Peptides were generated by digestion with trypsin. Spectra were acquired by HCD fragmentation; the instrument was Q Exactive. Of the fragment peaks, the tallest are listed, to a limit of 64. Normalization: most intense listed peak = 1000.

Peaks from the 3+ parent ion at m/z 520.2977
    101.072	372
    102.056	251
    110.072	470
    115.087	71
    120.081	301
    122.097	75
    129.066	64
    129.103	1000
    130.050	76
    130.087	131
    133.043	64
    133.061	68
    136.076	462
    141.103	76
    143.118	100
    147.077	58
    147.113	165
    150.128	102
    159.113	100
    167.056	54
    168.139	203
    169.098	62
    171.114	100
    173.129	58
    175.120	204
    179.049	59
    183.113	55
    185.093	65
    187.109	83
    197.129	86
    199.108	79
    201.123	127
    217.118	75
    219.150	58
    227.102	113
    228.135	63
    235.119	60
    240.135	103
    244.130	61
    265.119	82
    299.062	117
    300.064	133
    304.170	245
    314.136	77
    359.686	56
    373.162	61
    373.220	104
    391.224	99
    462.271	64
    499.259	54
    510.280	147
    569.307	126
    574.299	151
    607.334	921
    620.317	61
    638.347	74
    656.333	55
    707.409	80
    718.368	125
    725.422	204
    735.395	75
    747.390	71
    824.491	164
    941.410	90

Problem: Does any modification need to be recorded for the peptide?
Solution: Nope.

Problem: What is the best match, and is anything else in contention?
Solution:
- LGIKPESVQPHRPT [almost certain]

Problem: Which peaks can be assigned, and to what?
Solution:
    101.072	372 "Q immonium"
    102.056	251 "y1-H2O"
    110.072	470 "H immonium"
    115.087	71 "n/a"
    120.081	301 "n/a"
    122.097	75 "n/a"
    129.066	64 "n/a"
    129.103	1000 "n/a"
    130.050	76 "n/a"
    130.087	131 "n/a"
    133.043	64 "n/a"
    133.061	68 "n/a"
    136.076	462 "n/a"
    141.103	76 "n/a"
    143.118	100 "a2"
    147.077	58 "n/a"
    147.113	165 "n/a"
    150.128	102 "n/a"
    159.113	100 "n/a"
    167.056	54 "n/a"
    168.139	203 "n/a"
    169.098	62 "n/a"
    171.114	100 "b2"
    173.129	58 "n/a"
    175.120	204 "n/a"
    179.049	59 "n/a"
    183.113	55 "n/a"
    185.093	65 "n/a"
    187.109	83 "n/a"
    197.129	86 "n/a"
    199.108	79 "y2-H2O"
    201.123	127 "n/a"
    217.118	75 "y2"
    219.150	58 "n/a"
    227.102	113 "n/a"
    228.135	63 "n/a"
    235.119	60 "n/a"
    240.135	103 "n/a"
    244.130	61 "n/a"
    265.119	82 "n/a"
    299.062	117 "n/a"
    300.064	133 "n/a"
    304.170	245 "y5 2+"
    314.136	77 "int PES"
    359.686	56 "y6-NH3 2+"
    373.162	61 "n/a"
    373.220	104 "y3"
    391.224	99 "int PHR"
    462.271	64 "n/a"
    499.259	54 "n/a"
    510.280	147 "y4"
    569.307	126 "n/a"
    574.299	151 "y10 2+"
    607.334	921 "y5"
    620.317	61 "n/a"
    638.347	74 "y11 2+"
    656.333	55 "n/a"
    707.409	80 "b7-H2O"
    718.368	125 "y6-NH3"
    725.422	204 "b7"
    735.395	75 "y6"
    747.390	71 "n/a"
    824.491	164 "b8"
    941.410	90 "n/a"

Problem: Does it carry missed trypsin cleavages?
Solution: Zero missed sites.

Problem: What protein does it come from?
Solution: Cysteine and glycine-rich protein 2 (CSRP2, Q16527), residues 88 to 101.

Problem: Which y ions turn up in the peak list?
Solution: y2, y3, y4, y5, y6, y10 and y11.

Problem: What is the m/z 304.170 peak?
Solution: The ion y5 2+ accounts for m/z 304.170: the last 5 residues (PHRPT), charge 2+.